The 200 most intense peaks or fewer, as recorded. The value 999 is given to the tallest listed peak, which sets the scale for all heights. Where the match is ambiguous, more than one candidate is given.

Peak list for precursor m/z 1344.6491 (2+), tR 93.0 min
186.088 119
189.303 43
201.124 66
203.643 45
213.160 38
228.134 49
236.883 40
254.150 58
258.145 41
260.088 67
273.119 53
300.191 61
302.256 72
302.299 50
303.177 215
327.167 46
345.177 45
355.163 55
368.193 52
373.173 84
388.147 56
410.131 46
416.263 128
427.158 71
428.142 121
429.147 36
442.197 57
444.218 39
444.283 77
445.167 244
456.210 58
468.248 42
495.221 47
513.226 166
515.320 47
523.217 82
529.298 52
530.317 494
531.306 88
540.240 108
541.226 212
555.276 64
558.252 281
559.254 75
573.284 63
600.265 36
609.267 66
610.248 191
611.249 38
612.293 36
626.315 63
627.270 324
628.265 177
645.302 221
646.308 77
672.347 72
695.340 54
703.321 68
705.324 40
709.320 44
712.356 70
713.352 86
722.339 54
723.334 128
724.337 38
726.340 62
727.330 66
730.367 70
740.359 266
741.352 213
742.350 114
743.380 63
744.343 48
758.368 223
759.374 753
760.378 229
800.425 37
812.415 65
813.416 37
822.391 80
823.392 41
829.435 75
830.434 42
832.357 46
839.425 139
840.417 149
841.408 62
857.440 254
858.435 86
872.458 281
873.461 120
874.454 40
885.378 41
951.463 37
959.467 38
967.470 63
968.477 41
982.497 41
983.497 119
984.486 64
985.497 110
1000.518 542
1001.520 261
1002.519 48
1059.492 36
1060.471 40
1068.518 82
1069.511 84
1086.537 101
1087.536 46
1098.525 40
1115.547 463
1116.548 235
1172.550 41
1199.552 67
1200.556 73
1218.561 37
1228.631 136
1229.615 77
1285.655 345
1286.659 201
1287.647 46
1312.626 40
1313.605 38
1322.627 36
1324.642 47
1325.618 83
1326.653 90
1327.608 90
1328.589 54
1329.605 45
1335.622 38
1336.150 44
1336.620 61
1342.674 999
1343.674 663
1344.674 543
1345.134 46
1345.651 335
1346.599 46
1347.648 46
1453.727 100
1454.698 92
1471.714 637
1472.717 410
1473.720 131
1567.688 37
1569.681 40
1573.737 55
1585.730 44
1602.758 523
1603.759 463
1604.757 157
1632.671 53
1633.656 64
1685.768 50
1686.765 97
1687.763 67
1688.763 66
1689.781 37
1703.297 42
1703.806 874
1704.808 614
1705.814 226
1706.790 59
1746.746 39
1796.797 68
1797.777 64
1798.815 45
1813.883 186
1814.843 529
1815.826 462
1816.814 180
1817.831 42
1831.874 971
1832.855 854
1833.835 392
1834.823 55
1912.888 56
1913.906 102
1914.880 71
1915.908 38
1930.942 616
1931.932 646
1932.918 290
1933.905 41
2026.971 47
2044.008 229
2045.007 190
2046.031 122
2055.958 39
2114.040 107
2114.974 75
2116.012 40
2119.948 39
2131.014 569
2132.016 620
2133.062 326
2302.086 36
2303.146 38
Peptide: NASDGISLVQTMEGGLDQINDNLQR (99%)
Chemical formula: C109H182N34O43S
Share of listed intensity explained: 62%
Neutral mass: 2687.284 Da
Fragment ions: b(2)+ 186.088, int. IS 201.124, int. LV 213.160, int. VQ 228.134, int. GIS 258.145, int. SDG 260.088, b(3)+ 273.119, int. SLV 300.191, y(2)+ 303.177, int. SDGI 373.173, b(4)+ 388.147, y(3)+ 416.263, b(5)-H2O+ 427.158, b(5)-NH3+ 428.142, b(5)-NH3+ isotope 429.147, b(5)+ 445.167, b(6)-H2O+ 540.240, b(6)-NH3+ 541.226, b(6)+ 558.252, b(6)+ isotope 559.254, b(7)-H2O+ 627.270, b(7)-NH3+ 628.265, b(8)-H2O+ 740.359, b(8)-NH3+ 741.352, b(8)-NH3+ isotope 742.350, b(8)+ 758.368, y(6)+ 759.374, y(6)+ isotope 760.378, b(9)-H2O+ 839.425, b(9)-NH3+ 840.417, b(9)+ 857.440, y(7)+ 872.458, y(7)+ isotope 873.461, y(8)-H2O+ 982.497, y(8)-NH3+ 983.497, b(10)+ 985.497, y(8)+ 1000.518, y(8)+ isotope 1001.520, y(8)+ 2nd isotope 1002.519, b(11)-NH3+ 1069.511, b(11)+ 1086.537, b(11)+ isotope 1087.536, y(9)-NH3+ 1098.525, y(9)+ 1115.547, y(9)+ isotope 1116.548, b(12)-NH3+ 1200.556, y(10)+ 1228.631, y(11)+ 1285.655, y(11)+ isotope 1286.659, y(24)++ 1287.647, precursor-NH3++ 1336.150, y(12)+ 1342.674, y(12)+ isotope 1343.674, y(12)+ 2nd isotope 1344.674, y(13)-NH3+ 1454.698, y(13)+ 1471.714, y(13)+ isotope 1472.717, y(13)+ 2nd isotope 1473.720, b(16)+ 1573.737, y(14)-NH3+ 1585.730, y(14)+ 1602.758, y(14)+ isotope 1603.759, y(14)+ 2nd isotope 1604.757, y(15)-NH3+ 1686.765, y(15)-NH3+ isotope 1687.763, y(15)-NH3+ 2nd isotope 1688.763, y(15)+ 1703.806, y(15)+ isotope 1704.808, y(15)+ 2nd isotope 1705.814, b(18)-H2O+ 1798.815, y(16)-NH3+ 1814.843, y(16)+ 1831.874, b(19)-NH3+ 1912.888, y(17)-NH3+ 1913.906, y(17)+ 1930.942, y(17)+ isotope 1931.932, y(18)+ 2044.008, y(18)+ isotope 2045.007, y(19)-NH3+ 2114.040

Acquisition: The enzyme used for digestion was trypsin. MS instrument: Q Exactive HF-X | fragmentation: HCD.